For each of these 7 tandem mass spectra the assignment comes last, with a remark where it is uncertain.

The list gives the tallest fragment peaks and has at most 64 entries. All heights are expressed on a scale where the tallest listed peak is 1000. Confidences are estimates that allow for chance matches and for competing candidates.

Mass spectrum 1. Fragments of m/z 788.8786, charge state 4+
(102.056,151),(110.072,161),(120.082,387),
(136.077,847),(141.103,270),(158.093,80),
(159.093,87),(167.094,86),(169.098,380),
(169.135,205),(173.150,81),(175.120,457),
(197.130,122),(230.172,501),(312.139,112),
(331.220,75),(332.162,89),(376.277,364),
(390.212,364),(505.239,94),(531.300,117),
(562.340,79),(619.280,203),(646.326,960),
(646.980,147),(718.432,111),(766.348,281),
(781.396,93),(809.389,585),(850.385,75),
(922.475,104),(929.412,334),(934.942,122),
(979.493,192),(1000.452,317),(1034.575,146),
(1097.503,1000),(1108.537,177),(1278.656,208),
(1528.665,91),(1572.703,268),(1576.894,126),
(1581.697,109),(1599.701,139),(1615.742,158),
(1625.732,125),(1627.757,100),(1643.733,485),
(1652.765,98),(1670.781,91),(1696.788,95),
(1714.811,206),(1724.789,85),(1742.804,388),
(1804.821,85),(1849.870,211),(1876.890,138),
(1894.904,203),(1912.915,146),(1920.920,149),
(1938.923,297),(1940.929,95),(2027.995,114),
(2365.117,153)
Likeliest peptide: [TMT6plex]-TAEDYLGEPVTEAVITVPAYFNDSQR plus a calcium ion in place of two protons (+37.947 Da), site not determined, 0.90
From protein: Chaperone protein DnaK (dnaK, Q0K757); Position in protein: 126-151
Annotation:
(102.056,151) immonium E,(110.072,161) ?,(120.082,387) immonium F,
(136.077,847) immonium Y,(141.103,270) internal PA-CO,(158.093,80) y1-NH3+,
(159.093,87) ?,(167.094,86) ?,(169.098,380) internal PA,
(169.135,205) internal PV-CO,(173.150,81) ?,(175.120,457) y1+,
(197.130,122) internal PV,(230.172,501) whole tag,(312.139,112) ?,
(331.220,75) b1+,(332.162,89) internal PAY,(376.277,364) ?,
(390.212,364) y3+,(505.239,94) y4+,(531.300,117) b3+,
(562.340,79) ?,(619.280,203) y5+,(646.326,960) b4+,
(646.980,147) ?,(718.432,111) ?,(766.348,281) y6+,
(781.396,93) a5+,(809.389,585) b5+,(850.385,75) ?,
(922.475,104) b6+,(929.412,334) y7+,(934.942,122) ?,
(979.493,192) b7+,(1000.452,317) y8+,(1034.575,146) ?,
(1097.503,1000) y9+,(1108.537,177) b8+,(1278.656,208) ?,
(1528.665,91) ?,(1572.703,268) b12+,(1576.894,126) ?,
(1581.697,109) ?,(1599.701,139) ?,(1615.742,158) a13+,
(1625.732,125) b13-H2O+,(1627.757,100) ?,(1643.733,485) b13+,
(1652.765,98) ?,(1670.781,91) ?,(1696.788,95) ?,
(1714.811,206) a14+,(1724.789,85) b14-H2O+,(1742.804,388) b14+,
(1804.821,85) ?,(1849.870,211) ?,(1876.890,138) ?,
(1894.904,203) ?,(1912.915,146) ?,(1920.920,149) ?,
(1938.923,297) b16-H2O+,(1940.929,95) ?,(2027.995,114) ?,
(2365.117,153) ?

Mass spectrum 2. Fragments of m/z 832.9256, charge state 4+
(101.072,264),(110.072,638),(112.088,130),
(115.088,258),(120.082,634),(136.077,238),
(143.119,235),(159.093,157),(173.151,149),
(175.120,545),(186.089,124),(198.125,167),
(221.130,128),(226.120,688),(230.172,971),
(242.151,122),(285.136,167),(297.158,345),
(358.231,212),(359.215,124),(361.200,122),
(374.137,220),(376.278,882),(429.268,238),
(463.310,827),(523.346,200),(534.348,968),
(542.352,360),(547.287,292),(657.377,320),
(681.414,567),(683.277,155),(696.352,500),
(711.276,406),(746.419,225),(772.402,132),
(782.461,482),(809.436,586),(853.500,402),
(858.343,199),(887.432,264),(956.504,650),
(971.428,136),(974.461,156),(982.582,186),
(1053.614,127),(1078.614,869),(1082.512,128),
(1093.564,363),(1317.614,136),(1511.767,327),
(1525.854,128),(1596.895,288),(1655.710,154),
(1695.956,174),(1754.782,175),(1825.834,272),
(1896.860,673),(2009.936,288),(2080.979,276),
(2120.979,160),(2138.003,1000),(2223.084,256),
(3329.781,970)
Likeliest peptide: unidentified

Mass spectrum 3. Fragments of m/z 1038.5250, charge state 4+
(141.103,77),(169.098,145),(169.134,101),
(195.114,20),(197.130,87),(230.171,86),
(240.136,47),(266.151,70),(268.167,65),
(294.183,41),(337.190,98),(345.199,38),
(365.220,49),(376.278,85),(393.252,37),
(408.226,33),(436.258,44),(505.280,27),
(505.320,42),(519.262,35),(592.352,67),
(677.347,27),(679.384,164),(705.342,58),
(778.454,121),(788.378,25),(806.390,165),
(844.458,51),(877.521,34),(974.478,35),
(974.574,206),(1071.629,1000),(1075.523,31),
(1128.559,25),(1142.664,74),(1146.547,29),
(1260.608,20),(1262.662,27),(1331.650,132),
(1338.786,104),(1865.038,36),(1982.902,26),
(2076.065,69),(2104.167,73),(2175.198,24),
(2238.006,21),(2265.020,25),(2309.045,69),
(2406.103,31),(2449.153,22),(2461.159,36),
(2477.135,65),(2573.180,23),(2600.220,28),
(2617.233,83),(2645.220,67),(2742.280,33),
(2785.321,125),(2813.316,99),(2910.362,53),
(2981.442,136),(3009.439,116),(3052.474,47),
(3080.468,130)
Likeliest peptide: [TMT6plex]-DSSWTPATANALC[Carbamidomethyl]DGALAPAAPAPAPAPVAPPVVSSEK[TMT6plex] and a calcium ion in place of two protons (+37.947 Da), position not fixed by the fragments, 0.90
From protein: OmpA family protein (H16_A0788, Q0KDI6); Position in protein: 56-93
Annotation:
(141.103,77) internal PA-CO,(169.098,145) internal PA,(169.134,101) internal PV-CO,
(195.114,20) internal PP,(197.130,87) internal PV,(230.171,86) whole tag,
(240.136,47) internal APA,(266.151,70) internal PAP,(268.167,65) internal APV,
(294.183,41) internal PPV,(337.190,98) internal PAAP,(345.199,38) b1+,
(365.220,49) internal PAPV,(376.278,85) y1+,(393.252,37) internal PPVV,
(408.226,33) internal PAAPA,(436.258,44) internal PAPVA,(505.280,27) internal PAAPAP,
(505.320,42) y2+,(519.262,35) b3+,(592.352,67) y3+,
(677.347,27) a4+,(679.384,164) y4+,(705.342,58) b4+,
(778.454,121) y5+,(788.378,25) b5-H2O+,(806.390,165) b5+,
(844.458,51) ?,(877.521,34) y6+,(974.478,35) b7+,
(974.574,206) y7+,(1071.629,1000) y8+,(1075.523,31) b8+,
(1128.559,25) b9-H2O+,(1142.664,74) y9+,(1146.547,29) ?,
(1260.608,20) b10+,(1262.662,27) ?,(1331.650,132) b11+,
(1338.786,104) y11+,(1865.038,36) ?,(1982.902,26) ?,
(2076.065,69) ?,(2104.167,73) ?,(2175.198,24) ?,
(2238.006,21) b20+,(2265.020,25) ?,(2309.045,69) b21+,
(2406.103,31) b22+,(2449.153,22) a23+,(2461.159,36) ?,
(2477.135,65) b23+,(2573.180,23) ?,(2600.220,28) ?,
(2617.233,83) a25+,(2645.220,67) b25+,(2742.280,33) b26+,
(2785.321,125) a27+,(2813.316,99) b27+,(2910.362,53) b28+,
(2981.442,136) a29+,(3009.439,116) b29+,(3052.474,47) a30+,
(3080.468,130) b30+

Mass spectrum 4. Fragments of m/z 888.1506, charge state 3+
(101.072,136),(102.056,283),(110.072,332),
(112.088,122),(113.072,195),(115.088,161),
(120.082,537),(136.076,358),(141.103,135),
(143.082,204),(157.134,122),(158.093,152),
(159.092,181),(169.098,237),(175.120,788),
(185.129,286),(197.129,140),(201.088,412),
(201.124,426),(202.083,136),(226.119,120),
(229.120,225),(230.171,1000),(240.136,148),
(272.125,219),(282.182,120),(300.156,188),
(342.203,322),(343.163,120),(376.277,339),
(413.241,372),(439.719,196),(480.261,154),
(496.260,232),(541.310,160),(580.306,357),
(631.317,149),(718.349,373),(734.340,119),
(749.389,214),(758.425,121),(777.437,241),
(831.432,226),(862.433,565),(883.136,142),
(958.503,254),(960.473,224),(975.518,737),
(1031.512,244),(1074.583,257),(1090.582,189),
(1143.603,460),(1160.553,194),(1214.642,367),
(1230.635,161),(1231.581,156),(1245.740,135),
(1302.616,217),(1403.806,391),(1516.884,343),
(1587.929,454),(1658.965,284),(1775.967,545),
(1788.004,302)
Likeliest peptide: [TMT6plex]-AAGSLEEAVSQAEVVTLHVPATPR with an M+1 precursor, 0.55 / [TMT6plex]-C[Carbamidomethyl]GAMSAAISK[TMT6plex]ETAVRPVNWR, 0.10
Annotation for the first candidate:
(101.072,136) immonium Q,(102.056,283) immonium E,(110.072,332) immonium H,
(112.088,122) immonium R-NH3,(113.072,195) ?,(115.088,161) ?,
(120.082,537) ?,(136.076,358) ?,(141.103,135) ?,
(143.082,204) ?,(157.134,122) ?,(158.093,152) y1-NH3+,
(159.092,181) ?,(169.098,237) ?,(175.120,788) y1+,
(185.129,286) ?,(197.129,140) ?,(201.088,412) ?,
(201.124,426) ?,(202.083,136) ?,(226.119,120) ?,
(229.120,225) ?,(230.171,1000) whole tag,(240.136,148) ?,
(272.125,219) ?,(282.182,120) ?,(300.156,188) ?,
(342.203,322) ?,(343.163,120) ?,(376.277,339) ?,
(413.241,372) ?,(439.719,196) ?,(480.261,154) ?,
(496.260,232) ?,(541.310,160) y5+,(580.306,357) ?,
(631.317,149) ?,(718.349,373) ?,(734.340,119) ?,
(749.389,214) ?,(758.425,121) b6+,(777.437,241) y7+,
(831.432,226) ?,(862.433,565) ?,(883.136,142) ?,
(958.503,254) b8+,(960.473,224) ?,(975.518,737) ?,
(1031.512,244) ?,(1074.583,257) ?,(1090.582,189) ?,
(1143.603,460) ?,(1160.553,194) ?,(1214.642,367) ?,
(1230.635,161) ?,(1231.581,156) ?,(1245.740,135) ?,
(1302.616,217) ?,(1403.806,391) ?,(1516.884,343) ?,
(1587.929,454) ?,(1658.965,284) ?,(1775.967,545) ?,
(1788.004,302) ?

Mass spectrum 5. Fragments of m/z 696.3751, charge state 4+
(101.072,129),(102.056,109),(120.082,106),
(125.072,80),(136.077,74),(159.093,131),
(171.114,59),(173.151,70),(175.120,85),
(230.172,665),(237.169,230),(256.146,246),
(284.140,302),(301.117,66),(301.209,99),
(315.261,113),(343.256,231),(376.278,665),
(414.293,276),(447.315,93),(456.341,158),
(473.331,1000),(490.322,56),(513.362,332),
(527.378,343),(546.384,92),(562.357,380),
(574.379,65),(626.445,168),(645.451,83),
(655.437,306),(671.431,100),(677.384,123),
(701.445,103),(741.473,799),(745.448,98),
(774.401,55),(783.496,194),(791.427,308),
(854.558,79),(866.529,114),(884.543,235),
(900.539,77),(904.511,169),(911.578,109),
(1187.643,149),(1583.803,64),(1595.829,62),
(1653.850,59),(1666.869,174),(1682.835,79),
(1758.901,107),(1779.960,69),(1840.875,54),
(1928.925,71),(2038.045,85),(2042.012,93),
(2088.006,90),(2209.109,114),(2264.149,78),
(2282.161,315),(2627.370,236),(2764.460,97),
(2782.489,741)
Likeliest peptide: [TMT6plex]-IIGIDLGTTNSC[Carbamidomethyl]VAILEGNTPK[TMT6plex] + a calcium ion in place of two protons (+37.947 Da) (site open), 0.90
From protein: Chaperone protein DnaK (dnaK, Q0K757); Position in protein: 4-25
Annotation:
(101.072,129) ?,(102.056,109) ?,(120.082,106) ?,
(125.072,80) ?,(136.077,74) ?,(159.093,131) ?,
(171.114,59) ?,(173.151,70) ?,(175.120,85) ?,
(230.172,665) whole tag,(237.169,230) y2++,(256.146,246) ?,
(284.140,302) ?,(301.117,66) ?,(301.209,99) ?,
(315.261,113) a1+,(343.256,231) b1+,(376.278,665) y1+,
(414.293,276) ?,(447.315,93) ?,(456.341,158) b2+,
(473.331,1000) y2+,(490.322,56) ?,(513.362,332) b3+,
(527.378,343) ?,(546.384,92) ?,(562.357,380) ?,
(574.379,65) y3+,(626.445,168) b4+,(645.451,83) ?,
(655.437,306) ?,(671.431,100) ?,(677.384,123) ?,
(701.445,103) ?,(741.473,799) b5+,(745.448,98) y5+,
(774.401,55) ?,(783.496,194) ?,(791.427,308) ?,
(854.558,79) b6+,(866.529,114) ?,(884.543,235) ?,
(900.539,77) ?,(904.511,169) ?,(911.578,109) b7+,
(1187.643,149) ?,(1583.803,64) ?,(1595.829,62) ?,
(1653.850,59) ?,(1666.869,174) ?,(1682.835,79) ?,
(1758.901,107) ?,(1779.960,69) ?,(1840.875,54) ?,
(1928.925,71) y16+,(2038.045,85) b17+,(2042.012,93) y17+,
(2088.006,90) ?,(2209.109,114) b19+,(2264.149,78) ?,
(2282.161,315) ?,(2627.370,236) ?,(2764.460,97) ?,
(2782.489,741) prec+

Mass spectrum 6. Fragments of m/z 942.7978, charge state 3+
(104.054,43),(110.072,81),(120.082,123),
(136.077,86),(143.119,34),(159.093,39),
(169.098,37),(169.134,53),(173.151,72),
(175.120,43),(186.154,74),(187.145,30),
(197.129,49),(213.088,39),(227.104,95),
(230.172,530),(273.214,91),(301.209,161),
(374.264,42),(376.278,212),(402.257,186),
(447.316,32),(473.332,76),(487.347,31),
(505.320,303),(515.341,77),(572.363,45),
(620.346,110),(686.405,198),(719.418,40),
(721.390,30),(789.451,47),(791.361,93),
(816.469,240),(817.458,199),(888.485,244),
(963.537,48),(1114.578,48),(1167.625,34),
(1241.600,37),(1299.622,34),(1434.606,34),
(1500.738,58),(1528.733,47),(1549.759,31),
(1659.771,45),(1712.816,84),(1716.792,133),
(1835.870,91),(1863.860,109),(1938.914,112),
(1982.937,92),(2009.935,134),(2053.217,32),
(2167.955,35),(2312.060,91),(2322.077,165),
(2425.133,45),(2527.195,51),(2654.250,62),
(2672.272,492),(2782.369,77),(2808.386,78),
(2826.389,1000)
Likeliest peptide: unidentified

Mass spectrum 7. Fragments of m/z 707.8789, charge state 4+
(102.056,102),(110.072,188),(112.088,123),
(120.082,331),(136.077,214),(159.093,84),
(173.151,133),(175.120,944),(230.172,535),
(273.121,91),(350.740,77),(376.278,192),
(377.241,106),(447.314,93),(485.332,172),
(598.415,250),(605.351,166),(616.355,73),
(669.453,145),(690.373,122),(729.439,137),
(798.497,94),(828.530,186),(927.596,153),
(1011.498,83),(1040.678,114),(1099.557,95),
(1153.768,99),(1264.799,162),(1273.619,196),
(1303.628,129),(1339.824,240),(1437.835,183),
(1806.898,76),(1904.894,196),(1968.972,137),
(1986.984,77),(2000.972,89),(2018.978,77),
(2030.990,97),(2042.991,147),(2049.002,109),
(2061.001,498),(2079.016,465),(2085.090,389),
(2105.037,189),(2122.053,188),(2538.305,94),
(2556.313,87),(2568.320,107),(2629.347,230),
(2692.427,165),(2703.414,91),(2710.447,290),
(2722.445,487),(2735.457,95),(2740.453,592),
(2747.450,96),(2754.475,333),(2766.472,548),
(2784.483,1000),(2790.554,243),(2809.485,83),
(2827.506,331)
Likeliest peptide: [TMT6plex]-TTPSIIAYMEDGEILVGAPAK[TMT6plex]R with a calcium ion in place of two protons (+37.947 Da); the site is not settled, 0.40
Annotation:
(102.056,102) immonium E,(110.072,188) ?,(112.088,123) immonium R-NH3,
(120.082,331) ?,(136.077,214) immonium Y,(159.093,84) ?,
(173.151,133) ?,(175.120,944) y1+,(230.172,535) whole tag,
(273.121,91) ?,(350.740,77) y4++,(376.278,192) ?,
(377.241,106) ?,(447.314,93) ?,(485.332,172) ?,
(598.415,250) ?,(605.351,166) ?,(616.355,73) b4+,
(669.453,145) ?,(690.373,122) ?,(729.439,137) b5+,
(798.497,94) ?,(828.530,186) y6+,(927.596,153) y7+,
(1011.498,83) ?,(1040.678,114) y8+,(1099.557,95) ?,
(1153.768,99) y9+,(1264.799,162) y10-H2O+,(1273.619,196) ?,
(1303.628,129) ?,(1339.824,240) y11+,(1437.835,183) y12-NH3+,
(1806.898,76) ?,(1904.894,196) ?,(1968.972,137) y16-H2O+,
(1986.984,77) y16+,(2000.972,89) b16+,(2018.978,77) ?,
(2030.990,97) ?,(2042.991,147) ?,(2049.002,109) ?,
(2061.001,498) ?,(2079.016,465) ?,(2085.090,389) ?,
(2105.037,189) ?,(2122.053,188) ?,(2538.305,94) ?,
(2556.313,87) ?,(2568.320,107) ?,(2629.347,230) ?,
(2692.427,165) ?,(2703.414,91) ?,(2710.447,290) ?,
(2722.445,487) ?,(2735.457,95) ?,(2740.453,592) ?,
(2747.450,96) ?,(2754.475,333) ?,(2766.472,548) ?,
(2784.483,1000) ?,(2790.554,243) ?,(2809.485,83) ?,
(2827.506,331) ?

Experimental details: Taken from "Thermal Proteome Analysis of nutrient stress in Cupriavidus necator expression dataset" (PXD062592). Source organism: Cupriavidus necator H16. The digest was prepared with trypsin. What were the spectra measured on? Q Exactive. Fragments with a clear isotope pattern were recalculated as singly charged ions.